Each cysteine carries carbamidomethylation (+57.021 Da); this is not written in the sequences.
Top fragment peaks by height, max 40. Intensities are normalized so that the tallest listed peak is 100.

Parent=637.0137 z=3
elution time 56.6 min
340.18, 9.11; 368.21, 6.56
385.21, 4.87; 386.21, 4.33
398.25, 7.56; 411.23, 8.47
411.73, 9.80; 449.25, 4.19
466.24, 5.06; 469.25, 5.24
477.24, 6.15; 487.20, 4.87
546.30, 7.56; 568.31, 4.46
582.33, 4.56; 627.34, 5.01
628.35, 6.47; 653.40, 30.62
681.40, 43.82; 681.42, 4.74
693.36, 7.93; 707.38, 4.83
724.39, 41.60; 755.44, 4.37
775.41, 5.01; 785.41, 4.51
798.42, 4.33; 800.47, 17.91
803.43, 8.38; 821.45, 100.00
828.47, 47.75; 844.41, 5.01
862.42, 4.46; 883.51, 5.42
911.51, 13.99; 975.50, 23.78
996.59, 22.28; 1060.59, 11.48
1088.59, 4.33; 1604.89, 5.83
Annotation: 385.21: y3, 627.34: y5, 724.39: y6, 821.45: y7, 411.23: y7²⁺, 398.25: b3, 582.33: b5, 681.40: b6, 828.47: b7, 975.50: b8, 1088.59: b9, 803.43: y7-H2O, 653.40: a6, 1060.59: a9, 340.18: internal PLE, 469.25: internal QRPS, 477.24: internal PLEH
Interpretation: IQRPSVFM(ox)LPPLEHTK [99%]
PTMs: oxidation on M8
Calculated monoisotopic mass: 1908.0291 Da
Share of listed intensity explained: 69%
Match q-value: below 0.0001
Protein match: Ig-like domain-containing protein (A0A8C9Z2A6)
Stretches of unproven order: I1-R3, P4-S5, L12-E13, H14-K16

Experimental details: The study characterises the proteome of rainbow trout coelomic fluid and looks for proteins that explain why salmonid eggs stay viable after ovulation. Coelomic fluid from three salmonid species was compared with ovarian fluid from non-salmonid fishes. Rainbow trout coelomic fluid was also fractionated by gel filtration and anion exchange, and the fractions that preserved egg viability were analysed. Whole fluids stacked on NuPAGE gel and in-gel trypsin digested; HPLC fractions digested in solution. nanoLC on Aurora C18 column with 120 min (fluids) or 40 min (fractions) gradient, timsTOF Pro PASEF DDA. Proteins were proteolysed with trypsin. The experiment used timsTOF Pro as its mass spectrometer.